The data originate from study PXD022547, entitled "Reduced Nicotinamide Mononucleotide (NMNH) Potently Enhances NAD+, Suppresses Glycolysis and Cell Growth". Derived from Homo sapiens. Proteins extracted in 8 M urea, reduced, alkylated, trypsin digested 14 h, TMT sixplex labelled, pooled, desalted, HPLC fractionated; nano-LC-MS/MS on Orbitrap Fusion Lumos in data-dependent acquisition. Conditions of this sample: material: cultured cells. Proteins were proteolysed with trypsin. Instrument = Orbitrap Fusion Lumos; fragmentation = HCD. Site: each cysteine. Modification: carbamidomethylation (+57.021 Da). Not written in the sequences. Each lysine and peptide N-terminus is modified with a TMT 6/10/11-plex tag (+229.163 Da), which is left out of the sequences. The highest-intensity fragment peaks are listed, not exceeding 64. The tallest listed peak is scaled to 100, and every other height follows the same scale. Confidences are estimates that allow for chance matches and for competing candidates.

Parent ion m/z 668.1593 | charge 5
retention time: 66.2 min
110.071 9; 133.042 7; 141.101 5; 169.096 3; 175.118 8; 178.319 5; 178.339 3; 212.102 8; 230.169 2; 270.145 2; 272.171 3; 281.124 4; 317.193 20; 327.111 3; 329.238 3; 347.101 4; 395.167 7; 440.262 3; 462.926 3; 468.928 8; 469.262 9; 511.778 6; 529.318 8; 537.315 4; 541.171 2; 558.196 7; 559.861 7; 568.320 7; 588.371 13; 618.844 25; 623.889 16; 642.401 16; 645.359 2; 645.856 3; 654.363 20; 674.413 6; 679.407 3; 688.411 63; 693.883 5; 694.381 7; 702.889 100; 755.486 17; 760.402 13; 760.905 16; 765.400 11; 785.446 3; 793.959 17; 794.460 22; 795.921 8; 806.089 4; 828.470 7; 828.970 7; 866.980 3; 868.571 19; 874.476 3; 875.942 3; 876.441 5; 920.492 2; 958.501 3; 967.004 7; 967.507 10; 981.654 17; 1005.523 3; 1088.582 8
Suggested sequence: VAELLLLHGAEPNCADPATLTRPVHDAAR
Conf.: 99%
Mods: only the fixed ones; Formula: C142[13C]4H239N42[15N]O44S; Calculated monoisotopic mass: 3335.7611 Da; Cleavages seen: 21 of 28; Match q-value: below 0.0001
Fragment ions:
ion	m/z
immonium H	110.071
immonium C(cam)	133.042
internal PA-CO	141.101
internal PA	169.096
y1+	175.118
internal PN	212.102
whole tag	230.169
internal PAT	270.145
y3+	317.193
b1+	329.238
internal CAD	347.101
internal HGAE	395.167
y13+++	468.928
y13+++ iso1	469.262
y9++	511.778
b3+	529.318
internal PNCAD	558.196
b8++	559.861
y10++	568.320
b9++	588.371
y11++	618.844
b10++	623.889
b4+	642.401
y12-H2O++	645.359
y12-NH3++	645.856
y12++	654.363
b11-H2O++	679.407
b11++	688.411
y13-H2O++	693.883
y13-NH3++	694.381
y13++	702.889
b5+	755.486
y14++	760.402
y14++ iso1	760.905
y7+	765.400
b13-NH3++	785.446
b13++	793.959
b13++ iso1	794.460
y15++	795.921
b6+	868.571
y16++	875.942
y16++ iso1	876.441
b16-NH3++	958.501
b16++	967.004
b16++ iso1	967.507
b7+	981.654
y9-NH3+	1005.523